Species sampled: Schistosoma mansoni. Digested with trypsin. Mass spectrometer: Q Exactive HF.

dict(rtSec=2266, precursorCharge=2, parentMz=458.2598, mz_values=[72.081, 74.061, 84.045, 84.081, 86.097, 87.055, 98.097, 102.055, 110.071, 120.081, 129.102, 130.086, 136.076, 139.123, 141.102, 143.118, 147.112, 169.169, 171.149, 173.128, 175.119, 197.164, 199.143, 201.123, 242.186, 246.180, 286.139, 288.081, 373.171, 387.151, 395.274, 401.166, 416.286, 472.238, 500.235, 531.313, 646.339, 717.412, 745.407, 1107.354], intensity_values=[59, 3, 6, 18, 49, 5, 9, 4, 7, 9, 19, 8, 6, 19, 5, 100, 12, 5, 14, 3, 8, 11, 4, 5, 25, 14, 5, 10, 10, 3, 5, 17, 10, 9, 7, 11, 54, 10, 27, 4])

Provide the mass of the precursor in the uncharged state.
914.505 Da; that is (m/z − 1.00728) times 2.

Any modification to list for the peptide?
Yes. Present: carbamidomethylation on the N-terminus.

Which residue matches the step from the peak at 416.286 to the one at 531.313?
Taking the difference yields 115.027, in agreement with aspartate (D), residue mass 115.027.

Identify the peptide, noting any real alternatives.
[+57.0215]-LVDDGLVK, probability 90%

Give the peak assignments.
147.112 → y1
246.180 → y2
416.286 → y4
531.313 → y5
646.339 → y6
745.407 → y7
500.235 → b4
129.102 → y1-H2O
130.086 → y1-NH3
143.118 → a1
242.186 → a2
472.238 → a4
286.139 → internal DGL
288.081 → internal DDG
387.151 → internal VDDG
401.166 → internal DDGL
72.081 → immonium V
84.081 → immonium K-NH3
86.097 → immonium L/I

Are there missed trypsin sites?
None.